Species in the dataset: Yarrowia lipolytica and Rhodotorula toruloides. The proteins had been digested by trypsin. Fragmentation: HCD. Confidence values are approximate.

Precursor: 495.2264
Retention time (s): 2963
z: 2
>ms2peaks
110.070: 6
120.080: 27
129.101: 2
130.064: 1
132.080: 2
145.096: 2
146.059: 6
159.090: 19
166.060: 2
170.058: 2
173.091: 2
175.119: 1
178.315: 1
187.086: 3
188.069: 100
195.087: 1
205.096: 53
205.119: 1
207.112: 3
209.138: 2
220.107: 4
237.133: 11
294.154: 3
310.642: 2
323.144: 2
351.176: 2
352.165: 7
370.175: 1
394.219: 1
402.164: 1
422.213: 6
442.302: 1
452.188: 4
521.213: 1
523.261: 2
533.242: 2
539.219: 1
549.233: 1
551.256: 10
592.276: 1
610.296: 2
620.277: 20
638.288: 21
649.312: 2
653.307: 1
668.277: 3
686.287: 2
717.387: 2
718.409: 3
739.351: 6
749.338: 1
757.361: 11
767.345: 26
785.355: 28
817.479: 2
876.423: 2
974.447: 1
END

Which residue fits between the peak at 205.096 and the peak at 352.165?
Spacing 147.069 -> phenylalanine (F), residue mass 147.068.

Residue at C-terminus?
Tryptophan, i.e. W.

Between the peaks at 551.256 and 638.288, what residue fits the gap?
Taking the difference yields 87.032, in agreement with serine (S), residue mass 87.032.

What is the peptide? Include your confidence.
VHGGAESFW
Est. probability: 99%

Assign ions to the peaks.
{"H immonium": 110.070, "F immonium": 120.080, "W immonium": 159.090, "y1-H2O": 187.086, "internal HG": 195.087, "y1": 205.096, "a2": 209.138, "b2": 237.133, "b3": 294.154, "b7-H2O^2": 310.642, "internal HGGA": 323.144, "b4": 351.176, "y2": 352.165, "a5": 394.219, "b5": 422.213, "a6": 523.261, "b6-H2O": 533.242, "b6": 551.256, "a7": 610.296, "b7-H2O": 620.277, "b7": 638.288, "a8": 757.361, "b8-H2O": 767.345, "b8": 785.355}

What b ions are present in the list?
b2, b3, b4, b5, b6, b7 and b8.

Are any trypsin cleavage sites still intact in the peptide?
No missed sites.

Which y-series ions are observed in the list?
y1 and y2.